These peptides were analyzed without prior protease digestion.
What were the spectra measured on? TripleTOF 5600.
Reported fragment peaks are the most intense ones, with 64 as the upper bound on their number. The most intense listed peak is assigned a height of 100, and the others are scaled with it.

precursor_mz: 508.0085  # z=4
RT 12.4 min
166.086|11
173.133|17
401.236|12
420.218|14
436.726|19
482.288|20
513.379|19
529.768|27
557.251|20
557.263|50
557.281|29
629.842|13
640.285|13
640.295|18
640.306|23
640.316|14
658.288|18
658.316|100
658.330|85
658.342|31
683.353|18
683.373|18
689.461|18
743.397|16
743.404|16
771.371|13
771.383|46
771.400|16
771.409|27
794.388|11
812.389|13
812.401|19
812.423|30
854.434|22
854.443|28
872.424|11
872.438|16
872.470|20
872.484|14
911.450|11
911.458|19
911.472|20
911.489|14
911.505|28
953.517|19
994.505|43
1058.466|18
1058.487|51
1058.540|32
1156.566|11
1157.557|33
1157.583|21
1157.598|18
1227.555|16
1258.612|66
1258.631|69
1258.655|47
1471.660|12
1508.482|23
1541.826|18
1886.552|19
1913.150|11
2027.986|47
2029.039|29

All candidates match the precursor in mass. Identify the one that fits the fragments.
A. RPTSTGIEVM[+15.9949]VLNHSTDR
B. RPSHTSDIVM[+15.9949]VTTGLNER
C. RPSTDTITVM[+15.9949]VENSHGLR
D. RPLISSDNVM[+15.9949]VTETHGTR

Option C: RPSTDTITVM[+15.9949]VENSHGLR. Matched ions (b and y): 1 for A, 0 for B, 14 for C and 0 for D.

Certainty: 0.99
Assigned peaks:
482.288,y4
683.353,y6
812.401,y7
911.472,y8
1058.487,y9
1157.583,y10
1258.612,y11
420.218,y11+++
794.388,y14++
557.263,b5
658.316,b6
771.400,b7
872.438,b8
436.726,b8++
994.505,y9-CH4SO
640.306,b6-H2O
854.434,b8-H2O
953.517,b9-H2O
743.404,a7